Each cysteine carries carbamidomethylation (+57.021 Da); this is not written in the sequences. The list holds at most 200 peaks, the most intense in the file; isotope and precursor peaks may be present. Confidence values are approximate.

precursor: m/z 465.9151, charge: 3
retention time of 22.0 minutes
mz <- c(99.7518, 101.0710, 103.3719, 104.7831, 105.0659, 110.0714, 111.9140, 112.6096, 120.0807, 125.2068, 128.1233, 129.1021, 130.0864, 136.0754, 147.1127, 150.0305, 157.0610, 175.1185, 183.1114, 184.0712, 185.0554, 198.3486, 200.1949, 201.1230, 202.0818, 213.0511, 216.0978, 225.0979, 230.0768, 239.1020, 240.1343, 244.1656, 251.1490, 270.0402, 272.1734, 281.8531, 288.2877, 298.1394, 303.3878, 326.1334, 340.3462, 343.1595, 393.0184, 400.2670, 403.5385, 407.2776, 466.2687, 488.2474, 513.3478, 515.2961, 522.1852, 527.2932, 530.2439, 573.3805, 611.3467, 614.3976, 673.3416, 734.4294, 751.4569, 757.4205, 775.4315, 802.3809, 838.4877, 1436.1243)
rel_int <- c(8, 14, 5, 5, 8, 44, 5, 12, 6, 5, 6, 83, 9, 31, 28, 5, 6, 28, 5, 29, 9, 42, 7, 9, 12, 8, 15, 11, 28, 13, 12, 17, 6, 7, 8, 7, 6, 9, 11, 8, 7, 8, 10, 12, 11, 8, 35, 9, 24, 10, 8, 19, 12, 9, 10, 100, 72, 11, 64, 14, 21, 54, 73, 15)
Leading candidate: NDLSQSHTIRPK
Match confidence: 0.99
Modifications: none; Precursor mass error: -2.3 ppm; Explained intensity: 47%; Cleavages seen: 9 of 11; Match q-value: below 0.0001; Protein: Ubiquitin-like modifier-activating enzyme 5 (G4VPP3); Residues: 32-43; Taxon: Schistosoma mansoni; Order not shown by the fragments: N1-D2, S4-Q5
Fragment ions:
101.0710 → imm. Q
110.0714 → imm. H
129.1021 → y1-18
130.0864 → y1-17
147.1127 → y1
202.0818 → a2
213.0511 → b2-17
230.0768 → b2
244.1656 → y2
326.1334 → b3-17
343.1595 → b3
400.2670 → y3
513.3478 → y4
527.2932 → y9^2
614.3976 → y5
734.4294 → y6-17
751.4569 → y6
838.4877 → y7

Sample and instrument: The sample originates from Schistosoma mansoni. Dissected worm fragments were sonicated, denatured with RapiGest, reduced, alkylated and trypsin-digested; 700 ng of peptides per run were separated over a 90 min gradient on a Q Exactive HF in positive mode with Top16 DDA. Sample conditions: material: esophageal fragment of adult worm; time: adult, 45 days after mouse infection. Enzyme used for proteolysis: trypsin. Acquisition instrument: Q Exactive HF.